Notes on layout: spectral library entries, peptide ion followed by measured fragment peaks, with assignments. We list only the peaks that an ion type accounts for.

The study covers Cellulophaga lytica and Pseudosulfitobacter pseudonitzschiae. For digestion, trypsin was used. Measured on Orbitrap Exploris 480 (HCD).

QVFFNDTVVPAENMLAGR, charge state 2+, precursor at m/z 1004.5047
120.0811 17 imm F
200.1398 16 a2+
210.1242 4 b2-H2O+
217.1371 5 ML-CO internal
228.1344 15 b2+
232.1413 4 y2+
245.1321 7 ML internal
303.1793 5 y3+
357.1920 5 b3-H2O+
358.1772 5 b3-NH3+
375.2035 14 b3+
409.1890 4 FFN internal
505.2498 4 b4-NH3+
522.2698 4 b4+
524.2120 6 FFND internal
661.3467 6 y6+
733.3397 3 b6-H2O+
734.3229 4 b6-NH3+
790.3828 4 y7+
835.3653 6 b7-NH3+
933.4502 4 b8-H2O+
934.4356 4 b8-NH3+
941.4534 4 y9-NH3+
958.4786 100 y9+
995.4997 10 parent-H2O++
995.9984 18 parent-NH3++
1057.5492 38 y10+
1156.6194 13 y11+
1257.6666 16 y12+
1372.6899 9 y13+
1633.8044 8 y15+
1780.8698 3 y16+
1781.8691 5 y16+ isotope
Confidence in the match: very high